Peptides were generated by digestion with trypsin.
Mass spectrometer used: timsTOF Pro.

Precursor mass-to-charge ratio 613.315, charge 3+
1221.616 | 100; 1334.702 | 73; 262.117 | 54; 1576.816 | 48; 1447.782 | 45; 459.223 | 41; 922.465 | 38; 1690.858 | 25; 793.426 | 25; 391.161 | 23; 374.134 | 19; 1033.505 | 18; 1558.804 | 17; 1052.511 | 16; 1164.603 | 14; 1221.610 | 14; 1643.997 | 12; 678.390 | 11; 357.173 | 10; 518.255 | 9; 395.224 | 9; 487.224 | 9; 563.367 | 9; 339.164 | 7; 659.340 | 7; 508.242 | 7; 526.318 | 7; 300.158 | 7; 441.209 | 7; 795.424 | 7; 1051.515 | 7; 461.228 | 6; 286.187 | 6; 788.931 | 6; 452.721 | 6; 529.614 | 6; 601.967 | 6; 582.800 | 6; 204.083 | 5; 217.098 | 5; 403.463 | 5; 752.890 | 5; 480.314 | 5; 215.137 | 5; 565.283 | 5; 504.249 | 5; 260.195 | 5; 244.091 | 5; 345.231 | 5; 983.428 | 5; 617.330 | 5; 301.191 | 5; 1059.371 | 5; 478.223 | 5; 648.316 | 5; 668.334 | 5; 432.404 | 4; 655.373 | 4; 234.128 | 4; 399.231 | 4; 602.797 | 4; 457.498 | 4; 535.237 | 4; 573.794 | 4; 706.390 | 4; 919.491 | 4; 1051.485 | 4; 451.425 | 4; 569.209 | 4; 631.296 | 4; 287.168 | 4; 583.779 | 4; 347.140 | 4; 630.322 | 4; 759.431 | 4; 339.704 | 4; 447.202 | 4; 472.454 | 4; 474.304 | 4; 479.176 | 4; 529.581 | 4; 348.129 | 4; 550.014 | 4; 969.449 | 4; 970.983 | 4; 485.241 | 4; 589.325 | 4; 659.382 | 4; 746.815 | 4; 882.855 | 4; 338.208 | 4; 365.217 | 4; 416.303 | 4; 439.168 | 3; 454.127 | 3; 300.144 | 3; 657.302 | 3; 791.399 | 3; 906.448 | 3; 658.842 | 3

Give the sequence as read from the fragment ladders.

Since the precursor at m/z 613.315 has charge 3+, its neutral mass is 1836.923 Da.

The y-ion series, read from the C-terminus, with a start of 19.018 (water plus a proton):
y? 416.303: +397.285 = an unresolved gap
y? 563.367: +147.064 = F
y? 678.390: +115.023 = D
y? 793.426: +115.036 = D
y? 922.465: +129.039 = E
y? 1051.515: +129.050 = E
y? 1164.603: +113.088 = L/I
y? 1221.610: +57.007 = G
y? 1334.702: +113.092 = L/I
y? 1447.782: +113.080 = L/I
y? 1576.816: +129.034 = E
y? 1690.858: +114.042 = N
From the last y ion up to MH+: 147.07 = F

b-ion ladder, read starting at the N-terminus, from a single proton (1.007):
b2 262.117: +261.110 = a gap (could be F + N, in either order)
b3 391.161: +129.044 = E
b4 504.249: +113.088 = L/I
b5 617.330: +113.081 = L/I

Reading, N- to C-terminus: FNELLGLEEDDF[397.285 Da] (unresolved stretches are given as masses). L is written for L/I.

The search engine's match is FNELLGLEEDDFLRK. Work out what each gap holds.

397.285 Da is LRK, whose residues add up to 397.280.
Whole peptide: calculated 1836.926 Da, measured 1836.923.

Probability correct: 99%
Identified fragments: y11 at 1334.702; b2 at 262.117; y13 at 1576.816; y12 at 1447.782; y7 at 922.465; y14 at 1690.858; y6 at 793.426; b3 at 391.161; b3-17 at 374.134; y8-18 at 1033.505; y13-18 at 1558.804; y9 at 1164.603; y10 at 1221.610; y5 at 678.390; b4-17 at 487.224; y4 at 563.367; y11-17^2 at 659.340; int(GLE) at 300.158; y8 at 1051.515; y2-17 at 286.187; y7-18^2 at 452.721; y9^2 at 582.800; b4 at 504.249; int(NE) at 244.091; b5 at 617.330; a2 at 234.128; y10-17^2 at 602.797; y9-18^2 at 573.794; y5^2 at 339.704; y3 at 416.303; y11-18^2 at 658.842